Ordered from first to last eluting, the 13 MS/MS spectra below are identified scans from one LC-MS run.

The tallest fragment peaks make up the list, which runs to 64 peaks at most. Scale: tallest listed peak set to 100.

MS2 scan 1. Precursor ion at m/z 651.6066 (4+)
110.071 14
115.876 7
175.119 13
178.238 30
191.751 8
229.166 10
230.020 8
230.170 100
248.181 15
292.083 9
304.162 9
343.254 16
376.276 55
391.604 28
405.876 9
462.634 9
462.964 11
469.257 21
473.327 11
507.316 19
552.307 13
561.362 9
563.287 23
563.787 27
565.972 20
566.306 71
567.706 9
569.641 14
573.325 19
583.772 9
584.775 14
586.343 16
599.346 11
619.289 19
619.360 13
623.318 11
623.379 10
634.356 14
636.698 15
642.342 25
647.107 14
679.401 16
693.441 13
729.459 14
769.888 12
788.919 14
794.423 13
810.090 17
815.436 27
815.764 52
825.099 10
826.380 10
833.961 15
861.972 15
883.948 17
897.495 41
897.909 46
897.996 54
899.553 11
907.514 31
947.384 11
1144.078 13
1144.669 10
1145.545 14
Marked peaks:
| m/z | ion |
|---|---|
| 376.28 | y1 |
| 507.32 | y2 |
| 679.40 | y4 |
| 794.42 | y5 |
| 907.51 | y6 |
| 833.96 | y11^2 |
| 343.25 | b1 |
| 469.26 | b6^2 |
| 566.31 | b11^3 |
| 642.34 | b13^3 |
| 647.11 | prec-18^4 |
| 110.07 | H immonium |
| 230.17 | whole tag |
Possible identities:
1. [+229.1629]-LHERGDASK[+229.1629]EDIDTAMK[+229.1629], 0.90
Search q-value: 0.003; Order taken from the database: H2-D6, A7-D11, T14-A15

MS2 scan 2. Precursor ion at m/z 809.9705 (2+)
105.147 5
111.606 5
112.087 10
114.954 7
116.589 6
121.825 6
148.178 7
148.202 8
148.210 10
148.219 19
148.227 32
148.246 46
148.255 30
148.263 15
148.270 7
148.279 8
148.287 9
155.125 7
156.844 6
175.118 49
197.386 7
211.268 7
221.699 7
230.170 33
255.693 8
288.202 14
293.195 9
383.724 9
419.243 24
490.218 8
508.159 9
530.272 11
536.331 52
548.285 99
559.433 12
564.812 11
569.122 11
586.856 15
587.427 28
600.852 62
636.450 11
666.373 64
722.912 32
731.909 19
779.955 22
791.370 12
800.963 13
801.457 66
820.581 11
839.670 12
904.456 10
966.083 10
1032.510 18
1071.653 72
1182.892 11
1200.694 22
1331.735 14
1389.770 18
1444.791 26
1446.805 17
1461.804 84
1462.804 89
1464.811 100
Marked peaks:
| m/z | ion |
|---|---|
| 175.12 | y1 |
| 288.20 | y2 |
| 419.24 | y3 |
| 548.29 | y4 |
| 791.37 | y6 |
| 904.46 | y7 |
| 1032.51 | y8 |
| 587.43 | b1 |
| 1071.65 | b5 |
| 536.33 | b5^2 |
| 1200.69 | b6 |
| 600.85 | b6^2 |
| 1331.74 | b7 |
| 666.37 | b7^2 |
| 722.91 | b8^2 |
| 530.27 | y4-18 |
| 559.43 | a1 |
| 800.96 | prec-18^2 |
| 801.46 | prec-17^2 |
| 112.09 | R-17 immonium |
| 230.17 | whole tag |
Possible identities:
1. [+229.1629]-K[+229.1629]QLQDEMLR, 0.99
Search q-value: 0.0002; Order taken from the database: Q4-D5

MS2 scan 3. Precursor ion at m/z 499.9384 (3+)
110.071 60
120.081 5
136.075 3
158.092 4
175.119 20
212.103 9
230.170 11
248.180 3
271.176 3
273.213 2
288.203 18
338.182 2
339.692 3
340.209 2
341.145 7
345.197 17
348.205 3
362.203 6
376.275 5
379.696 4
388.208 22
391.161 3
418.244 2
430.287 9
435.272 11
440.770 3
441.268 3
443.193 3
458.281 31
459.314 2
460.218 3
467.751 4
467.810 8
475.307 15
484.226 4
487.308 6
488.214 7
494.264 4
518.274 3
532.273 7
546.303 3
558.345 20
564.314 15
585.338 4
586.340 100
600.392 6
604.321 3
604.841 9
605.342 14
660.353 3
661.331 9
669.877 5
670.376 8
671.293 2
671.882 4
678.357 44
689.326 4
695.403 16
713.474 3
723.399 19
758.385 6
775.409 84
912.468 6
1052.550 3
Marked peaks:
| m/z | ion |
|---|---|
| 175.12 | y1 |
| 288.20 | y2 |
| 435.27 | y3 |
| 564.31 | y4 |
| 678.36 | y5 |
| 775.41 | y6 |
| 388.21 | y6^2 |
| 912.47 | y7 |
| 345.20 | b1 |
| 458.28 | b2 |
| 586.34 | b3 |
| 723.40 | b4 |
| 362.20 | b4^2 |
| 467.75 | b6^2 |
| 532.27 | b7^2 |
| 158.09 | y1-17 |
| 271.18 | y2-17 |
| 418.24 | y3-17 |
| 546.30 | y4-18 |
| 660.35 | y5-18 |
| 661.33 | y5-17 |
| 758.39 | y6-17 |
| 379.70 | y6-17^2 |
| 430.29 | a2 |
| 558.35 | a3 |
| 695.40 | a4 |
| 494.26 | prec-17^3 |
| 212.10 | int(PN) |
| 341.15 | int(PNE) |
| 391.16 | int(NEF) |
| 488.21 | int(PNEF) |
| 110.07 | H immonium |
| 120.08 | F immonium |
| 230.17 | whole tag |
Possible identities:
1. [+229.1629]-DLQHPNEFIR, 0.99
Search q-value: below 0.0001; Order taken from the database: none

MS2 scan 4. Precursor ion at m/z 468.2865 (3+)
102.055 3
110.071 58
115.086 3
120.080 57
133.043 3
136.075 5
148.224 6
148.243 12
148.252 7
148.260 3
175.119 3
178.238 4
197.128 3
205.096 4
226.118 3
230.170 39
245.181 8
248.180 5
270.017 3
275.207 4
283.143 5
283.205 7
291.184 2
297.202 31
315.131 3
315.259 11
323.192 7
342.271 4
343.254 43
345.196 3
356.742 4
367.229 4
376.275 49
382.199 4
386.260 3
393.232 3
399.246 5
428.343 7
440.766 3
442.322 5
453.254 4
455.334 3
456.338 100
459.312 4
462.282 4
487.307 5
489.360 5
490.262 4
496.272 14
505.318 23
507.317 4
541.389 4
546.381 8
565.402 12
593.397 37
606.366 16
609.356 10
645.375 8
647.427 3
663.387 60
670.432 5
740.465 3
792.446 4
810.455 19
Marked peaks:
| m/z | ion |
|---|---|
| 376.28 | y1 |
| 489.36 | y2 |
| 245.18 | y2^2 |
| 546.38 | y3 |
| 647.43 | y4 |
| 367.23 | b1 |
| 496.27 | b2 |
| 609.36 | b3 |
| 462.28 | prec-18^3 |
| 102.06 | E immonium |
| 110.07 | H immonium |
| 120.08 | F immonium |
| 230.17 | whole tag |
Possible identities:
1. [+229.1629]-HELFTGIK[+229.1629], 0.99
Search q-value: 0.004; Order taken from the database: none

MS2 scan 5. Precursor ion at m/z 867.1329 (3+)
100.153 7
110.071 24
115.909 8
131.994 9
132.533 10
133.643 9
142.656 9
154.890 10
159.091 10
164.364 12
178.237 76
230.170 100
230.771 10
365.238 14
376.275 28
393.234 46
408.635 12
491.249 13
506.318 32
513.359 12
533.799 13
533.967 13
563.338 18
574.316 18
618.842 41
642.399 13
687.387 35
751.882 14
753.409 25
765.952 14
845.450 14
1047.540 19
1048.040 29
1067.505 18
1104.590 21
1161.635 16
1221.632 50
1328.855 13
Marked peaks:
| m/z | ion |
|---|---|
| 376.28 | y1 |
| 753.41 | y10^2 |
| 1047.54 | y16^2 |
| 393.23 | b1 |
| 506.32 | b2 |
| 563.34 | b3 |
| 1048.04 | b16^2 |
| 365.24 | a1 |
| 687.39 | int(EAEK[+229.1629]) |
| 230.17 | whole tag |
Possible identities:
1. [+229.1629]-YLGPFGTEAGEGEAEK[+229.1629]EK[+229.1629], 0.90
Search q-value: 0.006; Order taken from the database: P4-E8, A9-K16

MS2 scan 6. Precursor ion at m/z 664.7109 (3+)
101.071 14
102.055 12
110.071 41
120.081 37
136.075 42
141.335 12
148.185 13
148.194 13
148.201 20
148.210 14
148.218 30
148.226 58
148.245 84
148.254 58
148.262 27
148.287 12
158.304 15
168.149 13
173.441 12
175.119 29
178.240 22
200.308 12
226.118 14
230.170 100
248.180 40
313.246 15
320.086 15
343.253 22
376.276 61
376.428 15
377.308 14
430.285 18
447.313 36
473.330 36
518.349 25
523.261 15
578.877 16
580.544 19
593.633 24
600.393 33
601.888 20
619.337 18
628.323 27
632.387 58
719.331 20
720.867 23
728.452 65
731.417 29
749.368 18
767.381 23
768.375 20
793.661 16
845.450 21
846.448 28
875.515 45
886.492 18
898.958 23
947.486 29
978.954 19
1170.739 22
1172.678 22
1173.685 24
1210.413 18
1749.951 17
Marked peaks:
| m/z | ion |
|---|---|
| 376.28 | y1 |
| 447.31 | y2 |
| 518.35 | y3 |
| 343.25 | b1 |
| 430.29 | b2 |
| 600.39 | b4 |
| 728.45 | b5 |
| 875.52 | b6 |
| 473.33 | a3 |
| 101.07 | Q immonium |
| 102.06 | E immonium |
| 120.08 | F immonium |
| 230.17 | whole tag |
Possible identities:
1. [+229.1629]-ISAVQFPESANTAAK[+229.1629], 0.98
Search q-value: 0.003; Order taken from the database: A3-V4, P7-T12

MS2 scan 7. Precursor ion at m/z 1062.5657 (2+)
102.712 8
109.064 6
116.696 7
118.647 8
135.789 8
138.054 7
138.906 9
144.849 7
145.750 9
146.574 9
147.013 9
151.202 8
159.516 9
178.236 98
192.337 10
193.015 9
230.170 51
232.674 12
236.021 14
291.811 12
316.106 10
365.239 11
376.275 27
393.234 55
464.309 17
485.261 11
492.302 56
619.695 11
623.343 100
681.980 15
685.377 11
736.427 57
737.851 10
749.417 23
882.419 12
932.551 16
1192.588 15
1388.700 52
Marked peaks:
| m/z | ion |
|---|---|
| 376.28 | y1 |
| 749.42 | y4 |
| 1192.59 | y8 |
| 1388.70 | y10 |
| 393.23 | b1 |
| 492.30 | b2 |
| 623.34 | b3 |
| 736.43 | b4 |
| 932.55 | b6 |
| 365.24 | a1 |
| 464.31 | a2 |
| 230.17 | whole tag |
Possible identities:
1. [+229.1629]-YVMLPVADQENC[+57.0215]VK[+229.1629], 0.99
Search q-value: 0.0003; Order taken from the database: P5-V6, A7-E10, N11-V13

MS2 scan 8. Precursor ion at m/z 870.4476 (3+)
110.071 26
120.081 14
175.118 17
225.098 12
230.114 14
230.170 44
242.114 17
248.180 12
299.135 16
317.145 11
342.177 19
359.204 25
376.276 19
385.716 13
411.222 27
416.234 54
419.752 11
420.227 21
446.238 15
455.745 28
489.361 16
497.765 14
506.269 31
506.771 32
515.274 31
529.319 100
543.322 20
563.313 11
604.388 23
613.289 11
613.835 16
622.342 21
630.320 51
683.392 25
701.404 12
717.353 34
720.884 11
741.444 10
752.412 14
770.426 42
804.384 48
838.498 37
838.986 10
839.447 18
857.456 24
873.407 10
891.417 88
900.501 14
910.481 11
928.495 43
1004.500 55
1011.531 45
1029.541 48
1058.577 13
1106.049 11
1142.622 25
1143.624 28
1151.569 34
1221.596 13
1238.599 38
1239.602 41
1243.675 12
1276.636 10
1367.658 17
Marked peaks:
| m/z | ion |
|---|---|
| 175.12 | y1 |
| 359.20 | y3 |
| 446.24 | y4 |
| 630.32 | y6 |
| 717.35 | y7 |
| 804.38 | y8 |
| 891.42 | y9 |
| 1004.50 | y10 |
| 1151.57 | y11 |
| 1238.60 | y12 |
| 416.23 | b2 |
| 529.32 | b3 |
| 683.39 | b5 |
| 770.43 | b6 |
| 857.46 | b7 |
| 928.50 | b8 |
| 1029.54 | b9 |
| 1142.62 | b10 |
| 1243.68 | b11 |
| 342.18 | y3-17 |
| 613.29 | y6-17 |
| 873.41 | y9-18 |
| 752.41 | b6-18 |
| 839.45 | b7-18 |
| 910.48 | b8-18 |
| 1011.53 | b9-18 |
| 900.50 | a8 |
| 230.11 | int(TQ) |
| 242.11 | int(PGS) |
| 299.14 | int(TQS-18) |
| 317.15 | int(TQS) |
| 120.08 | F immonium |
| 230.17 | whole tag |
| 1143.62 | b10+i |
| 1239.60 | y12+i |
Possible identities:
1. [+229.1629]-ADLPGSSATLTQSFISSSPSSPSR, 0.99
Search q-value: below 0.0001; Order taken from the database: A1-D2, P4-G5, P19-S20, P22-S23

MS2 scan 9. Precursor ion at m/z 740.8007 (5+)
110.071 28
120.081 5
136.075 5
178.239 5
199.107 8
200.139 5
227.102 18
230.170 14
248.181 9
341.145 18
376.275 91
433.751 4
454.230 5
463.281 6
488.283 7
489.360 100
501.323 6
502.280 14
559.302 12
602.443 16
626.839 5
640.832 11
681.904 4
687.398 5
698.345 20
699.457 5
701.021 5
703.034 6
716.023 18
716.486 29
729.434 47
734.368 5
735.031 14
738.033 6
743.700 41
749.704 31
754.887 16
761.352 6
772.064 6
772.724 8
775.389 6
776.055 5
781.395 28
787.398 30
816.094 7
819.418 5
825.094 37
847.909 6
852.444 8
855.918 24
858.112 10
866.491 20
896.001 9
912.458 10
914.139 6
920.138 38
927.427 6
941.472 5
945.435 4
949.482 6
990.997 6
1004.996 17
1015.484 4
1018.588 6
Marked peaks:
| m/z | ion |
|---|---|
| 376.28 | y1 |
| 489.36 | y2 |
| 602.44 | y3 |
| 716.49 | y4 |
| 501.32 | b3 |
| 729.43 | b5 |
| 866.49 | b6 |
| 433.75 | b6^2 |
| 502.28 | b7^2 |
| 559.30 | b8^2 |
| 640.83 | b9^2 |
| 698.35 | b10^2 |
| 754.89 | b11^2 |
| 855.92 | b13^2 |
| 912.46 | b14^2 |
| 1005.00 | b16^2 |
| 716.02 | b17^3 |
| 749.70 | b18^3 |
| 787.40 | b19^3 |
| 825.09 | b20^3 |
| 858.11 | b21^3 |
| 920.14 | b23^3 |
| 699.46 | y4-17 |
| 463.28 | y6-17^2 |
| 199.11 | int(PE-28) |
| 227.10 | int(PE) |
| 341.15 | int(PEN) |
| 454.23 | int(PENL) |
| 110.07 | H immonium |
| 136.08 | Y immonium |
| 230.17 | whole tag |
Possible identities:
1. [+229.1629]-TAVIDHHNYDISDLGQHTLIVADPENLLK[+229.1629], 0.99
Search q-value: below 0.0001; Order taken from the database: T1-V3, I4-D5, S12-D13, G15-Q16, A22-D23, P24-E25

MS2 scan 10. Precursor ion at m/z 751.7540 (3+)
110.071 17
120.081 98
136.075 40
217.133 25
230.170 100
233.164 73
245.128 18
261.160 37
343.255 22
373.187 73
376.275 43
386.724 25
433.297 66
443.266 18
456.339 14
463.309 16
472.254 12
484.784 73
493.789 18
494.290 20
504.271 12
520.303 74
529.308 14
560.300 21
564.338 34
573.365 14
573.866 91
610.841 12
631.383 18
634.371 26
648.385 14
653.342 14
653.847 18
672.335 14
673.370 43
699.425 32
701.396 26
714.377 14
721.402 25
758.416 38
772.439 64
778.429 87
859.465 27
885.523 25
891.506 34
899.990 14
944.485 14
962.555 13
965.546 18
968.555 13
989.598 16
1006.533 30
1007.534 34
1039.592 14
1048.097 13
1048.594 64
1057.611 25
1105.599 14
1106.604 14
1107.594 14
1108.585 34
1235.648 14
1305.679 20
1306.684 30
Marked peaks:
| m/z | ion |
|---|---|
| 376.28 | y1 |
| 433.30 | y2 |
| 634.37 | y4 |
| 721.40 | y5 |
| 778.43 | y6 |
| 891.51 | y7 |
| 962.56 | y8 |
| 673.37 | b4 |
| 772.44 | b5 |
| 885.52 | b6 |
| 1057.61 | b8 |
| 968.56 | b7-18 |
| 1039.59 | b8-18 |
| 136.08 | Y immonium |
| 230.17 | whole tag |
Possible identities:
1. [+229.1629]-SQDIVLTAYAALGSNSGK[+229.1629], 0.99
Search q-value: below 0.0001; Order taken from the database: S1-I4, T7-A8, Y9-A10, N15-S16

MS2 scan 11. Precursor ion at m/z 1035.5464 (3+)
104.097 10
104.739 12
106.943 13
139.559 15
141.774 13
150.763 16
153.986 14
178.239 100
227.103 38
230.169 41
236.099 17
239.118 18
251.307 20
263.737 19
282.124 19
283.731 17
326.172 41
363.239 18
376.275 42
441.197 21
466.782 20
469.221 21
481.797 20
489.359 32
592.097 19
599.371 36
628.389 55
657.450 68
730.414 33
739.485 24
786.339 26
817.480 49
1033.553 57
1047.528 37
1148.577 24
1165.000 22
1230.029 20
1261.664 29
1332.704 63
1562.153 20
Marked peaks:
| m/z | ion |
|---|---|
| 376.28 | y1 |
| 489.36 | y2 |
| 657.45 | y4 |
| 817.48 | y5 |
| 1033.55 | y7 |
| 599.37 | b4 |
| 730.41 | b5 |
| 1047.53 | b8 |
| 1148.58 | b9 |
| 1261.66 | b10 |
| 1332.70 | b11 |
| 326.17 | int(PEV) |
| 441.20 | int(PEVD) |
| 230.17 | whole tag |
Possible identities:
1. [+229.1629]-AQGIMTTDTLAPEVDSLVSEC[+57.0215]PALK[+229.1629], 0.90
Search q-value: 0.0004; Order taken from the database: A1-I4, T6-D8, P12-V18, S19-E20, P22-A23

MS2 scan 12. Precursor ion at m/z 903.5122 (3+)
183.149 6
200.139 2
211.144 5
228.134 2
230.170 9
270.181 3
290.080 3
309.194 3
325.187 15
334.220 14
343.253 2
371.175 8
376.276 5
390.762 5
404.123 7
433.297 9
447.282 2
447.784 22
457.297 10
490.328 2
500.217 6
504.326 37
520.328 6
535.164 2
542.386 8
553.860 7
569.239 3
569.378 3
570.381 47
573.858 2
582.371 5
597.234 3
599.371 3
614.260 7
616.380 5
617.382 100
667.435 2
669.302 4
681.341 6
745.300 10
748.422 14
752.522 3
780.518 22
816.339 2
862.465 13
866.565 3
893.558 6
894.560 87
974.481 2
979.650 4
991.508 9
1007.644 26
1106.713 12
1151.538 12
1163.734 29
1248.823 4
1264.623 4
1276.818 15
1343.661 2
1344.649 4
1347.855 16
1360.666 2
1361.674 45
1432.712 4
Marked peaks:
| m/z | ion |
|---|---|
| 376.28 | y1 |
| 433.30 | y2 |
| 520.33 | y3 |
| 617.38 | y4 |
| 309.19 | y4^2 |
| 748.42 | y5 |
| 862.47 | y6 |
| 991.51 | y7 |
| 1151.54 | y8 |
| 1264.62 | y9 |
| 1361.67 | y10 |
| 681.34 | y10^2 |
| 1432.71 | y11 |
| 343.25 | b1 |
| 457.30 | b2 |
| 570.38 | b3 |
| 667.44 | b4 |
| 780.52 | b5 |
| 894.56 | b6 |
| 1007.64 | b7 |
| 1106.71 | b8 |
| 1163.73 | b9 |
| 1276.82 | b10 |
| 1347.86 | b11 |
| 599.37 | y4-18 |
| 974.48 | y7-17 |
| 1343.66 | y10-18 |
| 1344.65 | y10-17 |
| 542.39 | a3 |
| 752.52 | a5 |
| 866.57 | a6 |
| 979.65 | a7 |
| 1248.82 | a10 |
| 183.15 | int(LP-28) |
| 200.14 | int(NL-28) |
| 211.14 | int(LP) |
| 228.13 | int(NL) |
| 270.18 | int(IVG) |
| 290.08 | int(C[+57.0215]E) |
| 325.19 | int(NLP) |
| 371.18 | int(PLC[+57.0215]) |
| 404.12 | int(C[+57.0215]EN) |
| 500.22 | int(PLC[+57.0215]E) |
| 535.16 | int(C[+57.0215]ENM) |
| 614.26 | int(PLC[+57.0215]EN) |
| 745.30 | int(PLC[+57.0215]ENM) |
| 230.17 | whole tag |
Possible identities:
1. [+229.1629]-LNLPINIVGLAPLC[+57.0215]ENMPSGK[+229.1629], 0.99
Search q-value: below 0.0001; Order taken from the database: none

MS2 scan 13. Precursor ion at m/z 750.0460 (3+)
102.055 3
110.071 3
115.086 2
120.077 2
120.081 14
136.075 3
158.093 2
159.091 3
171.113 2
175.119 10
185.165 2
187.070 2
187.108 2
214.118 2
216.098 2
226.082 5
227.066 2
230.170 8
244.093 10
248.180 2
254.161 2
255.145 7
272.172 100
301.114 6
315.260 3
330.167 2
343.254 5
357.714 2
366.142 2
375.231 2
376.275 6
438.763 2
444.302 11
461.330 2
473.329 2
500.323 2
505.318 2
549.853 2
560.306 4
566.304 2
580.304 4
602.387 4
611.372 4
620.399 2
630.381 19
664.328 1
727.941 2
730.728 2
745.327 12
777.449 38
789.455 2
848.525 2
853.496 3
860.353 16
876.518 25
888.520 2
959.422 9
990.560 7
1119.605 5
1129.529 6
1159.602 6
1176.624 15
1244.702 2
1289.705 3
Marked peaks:
| m/z | ion |
|---|---|
| 175.12 | y1 |
| 272.17 | y2 |
| 745.33 | y6 |
| 860.35 | y7 |
| 959.42 | y8 |
| 1129.53 | y10 |
| 343.25 | b1 |
| 444.30 | b2 |
| 630.38 | b3 |
| 777.45 | b4 |
| 876.52 | b5 |
| 990.56 | b6 |
| 1119.61 | b7 |
| 1176.62 | b8 |
| 1289.71 | b9 |
| 158.09 | y1-17 |
| 254.16 | y2-18 |
| 255.15 | y2-17 |
| 1159.60 | b8-17 |
| 315.26 | a1 |
| 602.39 | a3 |
| 848.53 | a5 |
| 171.11 | int(GL) |
| 187.07 | int(EG) |
| 214.12 | int(VN) |
| 216.10 | int(NE-28) |
| 226.08 | int(NE-18) |
| 244.09 | int(NE) |
| 301.11 | int(NEG) |
| 102.06 | E immonium |
| 120.08 | F immonium |
| 159.09 | W immonium |
| 230.17 | whole tag |
Possible identities:
1. [+229.1629]-LTWFVNEGLVDGWDDPR, 0.99
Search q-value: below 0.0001; Order taken from the database: G12-D15

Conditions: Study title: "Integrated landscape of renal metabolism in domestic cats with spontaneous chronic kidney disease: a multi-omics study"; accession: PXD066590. Sample organism: Felis catus. Conditions of this sample: material: kidney medulla. Enzymatic digestion was performed using trypsin. Acquisition instrument: Orbitrap Fusion Lumos.